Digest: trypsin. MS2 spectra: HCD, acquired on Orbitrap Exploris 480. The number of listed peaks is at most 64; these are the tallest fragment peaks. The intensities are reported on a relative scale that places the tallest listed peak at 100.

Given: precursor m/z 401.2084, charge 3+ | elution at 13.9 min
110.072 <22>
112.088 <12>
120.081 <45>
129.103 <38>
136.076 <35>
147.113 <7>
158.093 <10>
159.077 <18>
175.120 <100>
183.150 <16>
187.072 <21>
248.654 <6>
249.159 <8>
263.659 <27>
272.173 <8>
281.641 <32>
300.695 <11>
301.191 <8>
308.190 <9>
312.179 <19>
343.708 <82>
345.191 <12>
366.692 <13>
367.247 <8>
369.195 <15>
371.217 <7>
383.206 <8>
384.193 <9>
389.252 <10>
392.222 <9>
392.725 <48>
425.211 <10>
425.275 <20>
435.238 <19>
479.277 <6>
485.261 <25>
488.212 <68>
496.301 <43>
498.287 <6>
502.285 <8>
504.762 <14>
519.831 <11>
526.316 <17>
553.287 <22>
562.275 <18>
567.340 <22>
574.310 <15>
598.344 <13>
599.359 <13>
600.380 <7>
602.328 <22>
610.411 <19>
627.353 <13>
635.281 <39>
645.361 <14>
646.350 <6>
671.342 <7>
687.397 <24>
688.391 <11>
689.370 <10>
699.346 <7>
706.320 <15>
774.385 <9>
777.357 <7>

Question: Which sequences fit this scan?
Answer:
1. RSEDFAALHR | 0.99

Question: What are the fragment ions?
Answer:
110.072,imm. H
112.088,imm. R-NH3
120.081,imm. F
158.093,y1-NH3
175.120,y1
248.654,y4(2+)
312.179,y2
345.191,a3
479.277,y4-NH3
488.212,b4
496.301,y4
567.340,y5
635.281,b5
706.320,b6
777.357,b7